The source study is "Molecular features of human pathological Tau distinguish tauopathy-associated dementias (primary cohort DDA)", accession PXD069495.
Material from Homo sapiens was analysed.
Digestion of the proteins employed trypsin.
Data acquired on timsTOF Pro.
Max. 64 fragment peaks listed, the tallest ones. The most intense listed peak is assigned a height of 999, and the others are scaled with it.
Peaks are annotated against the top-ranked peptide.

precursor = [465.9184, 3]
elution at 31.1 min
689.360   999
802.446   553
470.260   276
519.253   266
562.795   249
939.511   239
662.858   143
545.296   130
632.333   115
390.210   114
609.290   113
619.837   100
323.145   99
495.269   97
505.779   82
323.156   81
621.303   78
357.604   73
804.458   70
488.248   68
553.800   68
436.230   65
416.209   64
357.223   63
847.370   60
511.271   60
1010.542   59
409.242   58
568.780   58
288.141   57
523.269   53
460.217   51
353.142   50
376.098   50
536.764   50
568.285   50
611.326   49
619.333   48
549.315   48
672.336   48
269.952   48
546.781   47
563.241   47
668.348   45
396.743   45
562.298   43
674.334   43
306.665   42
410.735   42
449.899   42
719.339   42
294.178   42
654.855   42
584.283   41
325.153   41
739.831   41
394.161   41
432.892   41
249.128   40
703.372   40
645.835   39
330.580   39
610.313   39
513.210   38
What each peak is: 390.210 -> y(3); 519.253 -> y(4); 632.333 -> y(5); 689.360 -> y(6); 802.446 -> y(7); 939.511 -> y(8); 470.260 -> y(8) 2+; 1010.542 -> y(9); 505.779 -> y(9) 2+; 562.795 -> y(10) 2+; 619.333 -> y(11) 2+; 662.858 -> y(12) 2+; 611.326 -> b(12) 2+; 672.336 -> y(6)-NH3; 323.145 -> int. NAH; 436.230 -> int. INAH
Interpretation: ASINAHLGIEQSR
Reliability: secure
Other candidates: none
Formula: C58H98N20O20 | Mass error: +4.8 ppm | Matched intensity: 56% | Bond coverage: 11 of 12 | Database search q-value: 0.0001 | Order not shown by the fragments: Q11-S12